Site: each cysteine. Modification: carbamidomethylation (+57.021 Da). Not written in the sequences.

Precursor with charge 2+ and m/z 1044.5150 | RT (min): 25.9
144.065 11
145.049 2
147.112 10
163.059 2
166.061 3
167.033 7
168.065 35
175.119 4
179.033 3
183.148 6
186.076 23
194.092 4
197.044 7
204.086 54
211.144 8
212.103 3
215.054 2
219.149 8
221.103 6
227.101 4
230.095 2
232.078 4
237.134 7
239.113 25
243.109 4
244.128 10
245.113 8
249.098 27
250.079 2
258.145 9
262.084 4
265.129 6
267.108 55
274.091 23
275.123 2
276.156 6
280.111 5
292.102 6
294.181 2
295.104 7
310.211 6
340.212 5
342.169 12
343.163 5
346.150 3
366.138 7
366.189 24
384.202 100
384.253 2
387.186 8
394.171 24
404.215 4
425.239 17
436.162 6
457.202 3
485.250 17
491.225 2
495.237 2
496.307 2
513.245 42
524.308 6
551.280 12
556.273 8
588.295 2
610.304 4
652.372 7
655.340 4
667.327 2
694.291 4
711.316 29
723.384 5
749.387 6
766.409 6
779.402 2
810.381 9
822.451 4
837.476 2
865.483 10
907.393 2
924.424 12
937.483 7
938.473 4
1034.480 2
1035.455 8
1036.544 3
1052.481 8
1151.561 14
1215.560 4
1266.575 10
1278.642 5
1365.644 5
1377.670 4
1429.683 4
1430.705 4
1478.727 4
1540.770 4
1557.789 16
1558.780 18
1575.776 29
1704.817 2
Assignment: FVHEPLVDVQNVCFQEK 0.99
Modified residues: only the fixed ones | Chemical formula: C94H142N24O28S | Precursor error: +0.4 ppm | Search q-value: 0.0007 | Taxon: Homo sapiens | Specificity: one end was not made by the enzyme | Stretches of unproven order: F1-H3
Annotation:
147.112	y(1)
276.156	y(2)
404.215	y(3)
551.280	y(4)
711.316	y(5)
810.381	y(6)
924.424	y(7)
1052.481	y(8)
1151.561	y(9)
1266.575	y(10)
1365.644	y(11)
1478.727	y(12)
1575.776	y(13)
1704.817	y(14)
384.202	b(3)
513.245	b(4)
610.304	b(5)
723.384	b(6)
822.451	b(7)
937.483	b(8)
1036.544	b(9)
1278.642	b(11)
258.145	y(2)-18
387.186	y(3)-17
694.291	y(5)-17
907.393	y(7)-17
1034.480	y(8)-18
1035.455	y(8)-17
1557.789	y(13)-18
366.189	b(3)-18
495.237	b(4)-18
219.149	a(2)
485.250	a(4)
183.148	int(PL-28)
211.144	int(PL)
227.101	int(EP)
237.134	int(VH)
239.113	int(HE-28)
243.109	int(QN)
249.098	int(HE-18)
267.108	int(HE)
310.211	int(PLV)
343.163	int(DVQ)
425.239	int(PLVD)
436.162	int(CFQ)
457.202	int(DVQN)
524.308	int(PLVDV)
1558.780	y(13)-18 13C

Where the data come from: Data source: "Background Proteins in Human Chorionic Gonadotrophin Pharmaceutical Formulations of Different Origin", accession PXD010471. The sample was prepared from Homo sapiens. Digest: trypsin. Instrument: Q Exactive; fragmentation: HCD.